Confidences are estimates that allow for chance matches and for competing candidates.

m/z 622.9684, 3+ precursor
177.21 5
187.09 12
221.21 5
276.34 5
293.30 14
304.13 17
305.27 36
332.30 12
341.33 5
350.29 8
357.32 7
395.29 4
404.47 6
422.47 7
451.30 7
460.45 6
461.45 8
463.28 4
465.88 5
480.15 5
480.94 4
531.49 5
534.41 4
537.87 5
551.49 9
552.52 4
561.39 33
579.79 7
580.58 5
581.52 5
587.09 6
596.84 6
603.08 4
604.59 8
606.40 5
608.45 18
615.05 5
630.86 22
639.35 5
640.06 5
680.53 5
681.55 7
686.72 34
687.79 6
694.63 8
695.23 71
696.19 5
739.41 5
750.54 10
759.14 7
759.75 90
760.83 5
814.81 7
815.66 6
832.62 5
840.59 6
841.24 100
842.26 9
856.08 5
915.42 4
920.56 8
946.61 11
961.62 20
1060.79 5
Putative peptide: NAYEESLEHLETFKR[Deamidated]
Confidence in the match: tentative
Runners-up: N[Deamidated]AYEESLEHLETFKR (doubtful)
Positional isomers that this scan does not fully resolve.
Fragment annotation for the leading candidate: y2 at 304.13 | b3-NH3 at 332.30 | b7²⁺ at 404.47 | y3 at 451.30 | b4-NH3 at 461.45 | y4-H2O at 534.41 | y13³⁺ at 561.39 | y10²⁺ at 630.86 | y5 at 681.55 | y11-H2O²⁺ at 686.72 | y11²⁺ at 695.23 | y12²⁺ at 759.75 | y13²⁺ at 841.24 | y8 at 1060.79

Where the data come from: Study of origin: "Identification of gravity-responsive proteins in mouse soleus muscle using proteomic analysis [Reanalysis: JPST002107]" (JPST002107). The sample was obtained from Mus musculus. The peptides come from proteins digested with trypsin. Setup: LTQ Orbitrap Elite, CID. Fragments were measured at unit resolution, so match them within 0.5 m/z.